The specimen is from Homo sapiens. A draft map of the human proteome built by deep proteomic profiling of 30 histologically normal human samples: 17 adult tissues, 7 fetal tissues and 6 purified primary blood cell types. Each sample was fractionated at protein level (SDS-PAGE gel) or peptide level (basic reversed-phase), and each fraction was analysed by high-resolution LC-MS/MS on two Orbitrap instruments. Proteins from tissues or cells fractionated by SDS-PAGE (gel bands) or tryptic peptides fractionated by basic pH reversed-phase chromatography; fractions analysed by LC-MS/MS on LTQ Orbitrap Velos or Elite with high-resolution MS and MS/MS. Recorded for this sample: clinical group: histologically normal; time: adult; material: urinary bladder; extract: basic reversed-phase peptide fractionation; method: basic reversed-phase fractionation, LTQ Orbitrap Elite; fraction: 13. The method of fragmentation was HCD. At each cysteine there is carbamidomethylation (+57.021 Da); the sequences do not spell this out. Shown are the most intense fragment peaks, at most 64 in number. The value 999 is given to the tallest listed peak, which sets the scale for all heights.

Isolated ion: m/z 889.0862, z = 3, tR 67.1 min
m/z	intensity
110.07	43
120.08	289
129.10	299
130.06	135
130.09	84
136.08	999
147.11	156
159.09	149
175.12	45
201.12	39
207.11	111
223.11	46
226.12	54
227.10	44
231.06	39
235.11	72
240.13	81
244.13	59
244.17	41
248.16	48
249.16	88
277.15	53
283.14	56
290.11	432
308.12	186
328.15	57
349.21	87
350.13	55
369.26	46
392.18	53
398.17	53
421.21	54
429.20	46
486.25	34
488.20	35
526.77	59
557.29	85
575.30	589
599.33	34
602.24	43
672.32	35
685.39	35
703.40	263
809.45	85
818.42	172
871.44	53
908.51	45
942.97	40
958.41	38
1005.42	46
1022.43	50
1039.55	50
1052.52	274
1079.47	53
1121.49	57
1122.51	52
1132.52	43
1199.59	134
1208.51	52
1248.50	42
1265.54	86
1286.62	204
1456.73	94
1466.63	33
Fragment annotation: 147.11 is y1, 248.16 is y2, 349.21 is y3, 575.30 is y5, 703.40 is y6, 818.42 is y7, 1052.52 is y9, 526.77 is y9++, 1199.59 is y10, 1286.62 is y11, 1456.73 is y13, 942.97 is y16++, 308.12 is b3, 421.21 is b4, 1022.43 is b9, 1265.54 is b11, 129.10 is y1-H2O, 130.09 is y1-NH3, 557.29 is y5-H2O, 685.39 is y6-H2O, 871.44 is y8-H2O, 290.11 is b3-H2O, 1005.42 is b9-NH3, 201.12 is int(LS), 207.11 is int(SF-CO), 227.10 is int(PE), 231.06 is int(DD), 235.11 is int(SF), 244.13 is int(DK), 249.16 is int(YL-CO), 277.15 is int(YL), 328.15 is int(PET), 350.13 is int(YAD), 392.18 is int(YLD), 398.17 is int(SFY), 429.20 is int(PETT), 486.25 is int(KNWG), 488.20 is int(DDEK), 120.08 is immonium F, 136.08 is immonium Y, 159.09 is immonium W
Candidate: GSYLDDEKNWGLSFYADKPETTK with an M+1 precursor - 90%
Intensity explained: 83%
Precursor neutral mass: 2664.237 Da (M+1 peak)
Stretches of unproven order: G1-Y3, D5-E7, K8-N9, Y15-A16, P19-E20